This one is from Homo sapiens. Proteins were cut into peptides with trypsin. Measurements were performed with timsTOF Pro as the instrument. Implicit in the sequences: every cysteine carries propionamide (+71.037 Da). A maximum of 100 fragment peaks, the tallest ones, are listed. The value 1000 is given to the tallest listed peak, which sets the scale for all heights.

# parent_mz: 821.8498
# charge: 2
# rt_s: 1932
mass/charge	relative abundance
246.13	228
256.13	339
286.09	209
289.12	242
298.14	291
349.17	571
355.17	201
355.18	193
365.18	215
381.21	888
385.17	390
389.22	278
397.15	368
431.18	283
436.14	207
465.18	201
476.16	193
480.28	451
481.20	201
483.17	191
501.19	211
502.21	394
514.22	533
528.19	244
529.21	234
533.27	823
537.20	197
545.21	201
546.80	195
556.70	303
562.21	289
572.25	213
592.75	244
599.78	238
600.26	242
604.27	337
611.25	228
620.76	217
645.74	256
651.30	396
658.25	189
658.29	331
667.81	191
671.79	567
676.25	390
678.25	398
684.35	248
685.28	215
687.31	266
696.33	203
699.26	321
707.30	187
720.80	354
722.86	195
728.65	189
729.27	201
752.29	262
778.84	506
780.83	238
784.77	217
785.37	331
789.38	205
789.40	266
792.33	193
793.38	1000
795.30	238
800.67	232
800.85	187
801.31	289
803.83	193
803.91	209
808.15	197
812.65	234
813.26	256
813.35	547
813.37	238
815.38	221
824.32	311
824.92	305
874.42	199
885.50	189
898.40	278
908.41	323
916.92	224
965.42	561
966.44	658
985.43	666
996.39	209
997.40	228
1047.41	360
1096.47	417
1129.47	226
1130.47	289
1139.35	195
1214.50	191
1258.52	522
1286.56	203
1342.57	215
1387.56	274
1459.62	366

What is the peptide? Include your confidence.
SPAEEGSSDCEVFSK (almost certain)

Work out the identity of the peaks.
256.13 b3 | 381.21 y3 | 385.17 b4 | 480.28 y4 | 514.22 b5 | 620.76 y11-18^2 | 685.28 y12-18^2 | 720.80 y13-18^2 | 813.35 precursor-17^2 | 898.40 y7 | 985.43 y8 | 1129.47 y10 | 1130.47 y10+i | 1258.52 y11 | 1387.56 y12